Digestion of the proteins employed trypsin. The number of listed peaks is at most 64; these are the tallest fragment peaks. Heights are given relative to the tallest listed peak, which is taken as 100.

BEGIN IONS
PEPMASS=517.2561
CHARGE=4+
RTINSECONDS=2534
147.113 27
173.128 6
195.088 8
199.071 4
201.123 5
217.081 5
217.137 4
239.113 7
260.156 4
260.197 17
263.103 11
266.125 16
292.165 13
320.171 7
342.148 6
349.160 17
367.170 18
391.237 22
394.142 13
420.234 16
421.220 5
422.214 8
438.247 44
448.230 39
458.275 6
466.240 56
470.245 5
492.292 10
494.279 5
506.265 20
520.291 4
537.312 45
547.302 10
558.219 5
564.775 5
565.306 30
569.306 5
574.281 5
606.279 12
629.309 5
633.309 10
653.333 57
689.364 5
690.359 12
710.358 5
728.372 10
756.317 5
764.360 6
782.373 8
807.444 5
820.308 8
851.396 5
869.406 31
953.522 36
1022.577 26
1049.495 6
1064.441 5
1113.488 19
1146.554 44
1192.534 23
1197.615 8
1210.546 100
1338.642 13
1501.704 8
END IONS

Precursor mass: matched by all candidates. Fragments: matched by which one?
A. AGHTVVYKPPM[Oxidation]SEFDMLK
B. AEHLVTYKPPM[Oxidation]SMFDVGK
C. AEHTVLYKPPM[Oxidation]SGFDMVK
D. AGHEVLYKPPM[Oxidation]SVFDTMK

Which one? A, AGHTVVYKPPM[Oxidation]SEFDMLK. Matched b and y ions per candidate: 18 for A, 4 for B, 2 for C and 2 for D.

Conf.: 0.99
Explained peaks:
y1+: 147.11
internal TV-CO: 173.13
internal GH: 195.09
internal SE-H2O: 199.07
internal TV: 201.12
internal SE: 217.08
internal HT: 239.11
y2+: 260.20
internal FD: 263.10
b3+: 266.13
internal YK: 292.17
internal PPM[Oxidation]: 342.15
b4-H2O+: 349.16
b4+: 367.17
y3+: 391.24
internal FDM: 394.14
a5+: 438.25
b5-H2O+: 448.23
b5+: 466.24
internal KPPM[Oxidation]: 470.25
y4+: 506.27
a6+: 537.31
b6-H2O+: 547.30
internal PPM[Oxidation]SE: 558.22
b6+: 565.31
y5+: 653.33
b7-H2O+: 710.36
b7+: 728.37
y6-H2O+: 764.36
y6+: 782.37
y7-H2O+: 851.40
y7+: 869.41
b9+: 953.52
y9-CH4SO+: 1049.50
y9+: 1113.49
y10-CH4SO+: 1146.55
y10-H2O+: 1192.53
b11+: 1197.62
y10+: 1210.55
y11+: 1338.64
y12+: 1501.70